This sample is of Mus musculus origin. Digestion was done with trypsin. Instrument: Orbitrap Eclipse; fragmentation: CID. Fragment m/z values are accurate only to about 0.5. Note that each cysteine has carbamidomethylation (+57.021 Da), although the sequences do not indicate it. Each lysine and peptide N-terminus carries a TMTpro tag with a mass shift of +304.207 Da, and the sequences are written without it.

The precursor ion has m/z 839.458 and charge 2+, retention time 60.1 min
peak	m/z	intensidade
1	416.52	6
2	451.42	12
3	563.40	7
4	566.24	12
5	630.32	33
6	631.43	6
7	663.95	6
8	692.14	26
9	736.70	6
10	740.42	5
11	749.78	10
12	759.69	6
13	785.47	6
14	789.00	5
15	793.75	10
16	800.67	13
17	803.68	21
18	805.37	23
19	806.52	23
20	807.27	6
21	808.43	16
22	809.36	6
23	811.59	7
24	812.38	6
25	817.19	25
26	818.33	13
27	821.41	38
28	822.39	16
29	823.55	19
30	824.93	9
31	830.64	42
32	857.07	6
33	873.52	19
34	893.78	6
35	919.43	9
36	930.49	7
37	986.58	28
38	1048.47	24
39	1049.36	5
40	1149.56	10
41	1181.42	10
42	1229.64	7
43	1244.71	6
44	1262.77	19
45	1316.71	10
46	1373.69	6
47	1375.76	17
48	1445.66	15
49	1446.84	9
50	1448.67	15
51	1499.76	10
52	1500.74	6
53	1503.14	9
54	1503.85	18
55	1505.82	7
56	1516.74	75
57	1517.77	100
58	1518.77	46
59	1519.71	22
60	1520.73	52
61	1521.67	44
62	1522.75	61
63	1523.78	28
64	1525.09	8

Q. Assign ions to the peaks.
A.
416.52  y3
563.40  b3
630.32  y5
631.43  y5 M+1
692.14  b4
805.37  b5
830.64  p-18^2
873.52  y7
919.43  b6
986.58  y8
1048.47  b7
1049.36  b7 M+1
1149.56  b8
1229.64  y10
1244.71  b9-18
1262.77  b9
1316.71  y11
1375.76  b10
1503.85  b11

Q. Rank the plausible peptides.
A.
1. GSNELNETLLQR 99%